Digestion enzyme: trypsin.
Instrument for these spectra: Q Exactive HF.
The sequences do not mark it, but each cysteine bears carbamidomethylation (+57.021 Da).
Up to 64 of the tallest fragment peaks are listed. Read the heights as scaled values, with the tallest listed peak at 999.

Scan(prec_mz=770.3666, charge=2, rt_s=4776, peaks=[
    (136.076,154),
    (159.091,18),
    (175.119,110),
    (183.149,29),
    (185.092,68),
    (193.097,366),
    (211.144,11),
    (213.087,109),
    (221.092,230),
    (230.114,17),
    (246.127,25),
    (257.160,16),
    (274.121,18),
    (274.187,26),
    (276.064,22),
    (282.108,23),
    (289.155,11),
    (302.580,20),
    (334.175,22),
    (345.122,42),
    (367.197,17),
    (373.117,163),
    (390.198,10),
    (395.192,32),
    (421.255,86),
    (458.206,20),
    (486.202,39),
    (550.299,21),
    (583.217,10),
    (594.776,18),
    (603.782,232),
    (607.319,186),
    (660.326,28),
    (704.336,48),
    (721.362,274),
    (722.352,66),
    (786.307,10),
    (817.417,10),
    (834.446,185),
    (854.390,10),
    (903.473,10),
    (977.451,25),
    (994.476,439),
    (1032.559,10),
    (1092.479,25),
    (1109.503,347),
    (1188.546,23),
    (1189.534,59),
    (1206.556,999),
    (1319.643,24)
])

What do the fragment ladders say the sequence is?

The precursor m/z of 770.3666 at charge 2+ translates to a neutral mass of 1538.719 Da.

y ladder, starting at 19.018 for water plus a proton, read from the C-terminus:
y1 175.119: +156.101 = R
y2 274.187: +99.068 = V
y3 421.255: +147.068 = F
y4 550.299: +129.044 = E
y5 607.319: +57.020 = G
y6 721.362: +114.043 = N
y7 834.446: +113.084 = L/I
y8 994.476: +160.030 = C(+57.02)
y9 1109.503: +115.027 = D
y10 1206.556: +97.053 = P
y11 1319.643: +113.087 = L/I
Final y -> MH+: 220.08 = perhaps G + Y (order unknown)

b series, N-terminal residue first, counted from a proton (1.007):
b2 221.092: +220.085 = perhaps G + Y (order unknown)
b3 334.175: +113.083 = L/I

Reading, N- to C-terminus: [220.085 Da]LPDCLNGEFVR (unresolved stretches are given as masses). L is written for L/I.

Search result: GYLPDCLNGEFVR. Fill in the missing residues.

GY weighs 220.085, for the gap of 220.085.
Peptide mass: 1538.719 Da (calculated).

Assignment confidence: high
Ion assignments:
mz,ion
136.076,immonium Y
175.119,y1
183.149,internal-LP-CO
185.092,internal-PD-CO
193.097,a2
211.144,internal-LP
213.087,internal-PD
221.092,b2
246.127,internal-CL-CO
257.160,y2-NH3
274.121,internal-CL
274.187,y2
276.064,internal-DC
334.175,b3
373.117,internal-PDC
421.255,y3
486.202,internal-LPDC
550.299,y4
594.776,y10-H2O²⁺
603.782,y10²⁺
607.319,y5
660.326,y11²⁺
704.336,y6-NH3
721.362,y6
817.417,y7-NH3
834.446,y7
977.451,y8-NH3
994.476,y8
1092.479,y9-NH3
1109.503,y9
1188.546,y10-H2O
1189.534,y10-NH3
1206.556,y10
1319.643,y11